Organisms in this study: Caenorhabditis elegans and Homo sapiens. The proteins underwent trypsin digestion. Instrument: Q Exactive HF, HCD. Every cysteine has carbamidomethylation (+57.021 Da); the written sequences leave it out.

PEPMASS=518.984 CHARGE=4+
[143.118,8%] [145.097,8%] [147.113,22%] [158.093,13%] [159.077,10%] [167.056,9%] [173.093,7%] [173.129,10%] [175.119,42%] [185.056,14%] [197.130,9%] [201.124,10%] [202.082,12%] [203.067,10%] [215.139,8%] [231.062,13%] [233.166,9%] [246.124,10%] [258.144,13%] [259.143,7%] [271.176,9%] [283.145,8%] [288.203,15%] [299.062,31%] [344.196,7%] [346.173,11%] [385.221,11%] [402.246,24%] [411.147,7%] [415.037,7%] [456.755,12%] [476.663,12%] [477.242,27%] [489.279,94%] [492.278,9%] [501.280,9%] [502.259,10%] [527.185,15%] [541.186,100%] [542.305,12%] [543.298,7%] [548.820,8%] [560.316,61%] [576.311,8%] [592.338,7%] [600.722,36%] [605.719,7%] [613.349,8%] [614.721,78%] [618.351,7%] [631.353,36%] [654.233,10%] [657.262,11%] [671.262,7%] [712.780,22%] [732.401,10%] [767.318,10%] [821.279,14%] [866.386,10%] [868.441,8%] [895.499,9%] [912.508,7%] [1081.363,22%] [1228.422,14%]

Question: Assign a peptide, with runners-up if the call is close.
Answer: DDDSNHHMEFITAASNLR
Posterior probability: 99%

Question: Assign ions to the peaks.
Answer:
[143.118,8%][?] [145.097,8%][int TA-CO] [147.113,22%][?] [158.093,13%][y1-NH3] [159.077,10%][int AS] [167.056,9%][?] [173.093,7%][int TA] [173.129,10%][?] [175.119,42%][y1] [185.056,14%][?] [197.130,9%][int IT-H2O] [201.124,10%][?] [202.082,12%][int SN] [203.067,10%][a2] [215.139,8%][int IT] [231.062,13%][b2] [233.166,9%][?] [246.124,10%][?] [258.144,13%][?] [259.143,7%][?] [271.176,9%][y2-NH3] [283.145,8%][?] [288.203,15%][y2] [299.062,31%][?] [344.196,7%][?] [346.173,11%][?] [385.221,11%][y3-NH3] [402.246,24%][y3] [411.147,7%][b7^2+] [415.037,7%][?] [456.755,12%][?] [476.663,12%][b8^2+] [477.242,27%][?] [489.279,94%][y4] [492.278,9%][?] [501.280,9%][?] [502.259,10%][?] [527.185,15%][?] [541.186,100%][b9^2+] [542.305,12%][y5-H2O] [543.298,7%][?] [548.820,8%][?] [560.316,61%][y5] [576.311,8%][?] [592.338,7%][?] [600.722,36%][?] [605.719,7%][b10-H2O^2+] [613.349,8%][?] [614.721,78%][b10^2+] [618.351,7%][?] [631.353,36%][y6] [654.233,10%][?] [657.262,11%][?] [671.262,7%][b11^2+] [712.780,22%][b12-H2O^2+] [732.401,10%][y7] [767.318,10%][?] [821.279,14%][b7] [866.386,10%][?] [868.441,8%][?] [895.499,9%][?] [912.508,7%][?] [1081.363,22%][b9] [1228.422,14%][?]

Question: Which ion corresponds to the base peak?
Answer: The m/z 541.186 peak is b9^2+, meaning the first 9 residues (DDDSNHHME), charge 2+.